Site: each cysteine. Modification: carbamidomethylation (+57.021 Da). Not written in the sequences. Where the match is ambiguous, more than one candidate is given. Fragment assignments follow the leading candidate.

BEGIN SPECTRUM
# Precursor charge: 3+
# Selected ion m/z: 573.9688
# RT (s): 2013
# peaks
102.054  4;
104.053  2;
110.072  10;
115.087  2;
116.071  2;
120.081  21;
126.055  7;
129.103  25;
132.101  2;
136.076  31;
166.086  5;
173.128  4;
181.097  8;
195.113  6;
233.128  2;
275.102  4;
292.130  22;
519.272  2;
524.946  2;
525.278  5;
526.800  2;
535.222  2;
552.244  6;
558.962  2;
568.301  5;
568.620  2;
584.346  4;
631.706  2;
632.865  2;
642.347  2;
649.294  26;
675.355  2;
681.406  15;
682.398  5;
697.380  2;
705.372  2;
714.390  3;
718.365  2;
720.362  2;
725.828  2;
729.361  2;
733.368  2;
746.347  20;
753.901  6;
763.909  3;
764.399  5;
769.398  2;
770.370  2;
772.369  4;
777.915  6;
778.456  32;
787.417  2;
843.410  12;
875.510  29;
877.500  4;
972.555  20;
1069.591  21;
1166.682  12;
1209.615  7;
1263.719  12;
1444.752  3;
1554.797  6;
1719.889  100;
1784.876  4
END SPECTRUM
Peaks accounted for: y1 +F = 166.086; y6 = 764.399; y7 +L = 877.500; y12 = 1444.752; y13(3+) +Q = 524.946; b6 = 772.369; b7 +A = 843.410; b13 = 1554.797; b13(2+) = 777.915; b13-NH3(2+) = 769.398; precursor-NH3(3+) = 568.301; precursor = 1719.889; E immonium = 102.054; F immonium = 120.081
Peptide: FQRPENALKRANEF (confidence 90%)
Mods: none
Theoretical neutral mass: 1718.8853 Da
Precursor error: -0.4 ppm
Share of listed intensity explained: 31%
From protein: Eukaryotic translation initiation factor 3 subunit A (Eif3a, P23116)
Protein's organism: Mus musculus
Neutral mass: 1718.885 Da
Residues whose order the peaks leave open: R3-N6, K9-E13

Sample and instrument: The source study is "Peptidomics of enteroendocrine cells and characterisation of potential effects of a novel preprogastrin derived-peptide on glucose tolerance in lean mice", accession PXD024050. In terms of species, the sample is from Mus musculus. Enzyme: none (no digestion step). Instrument = Q Exactive.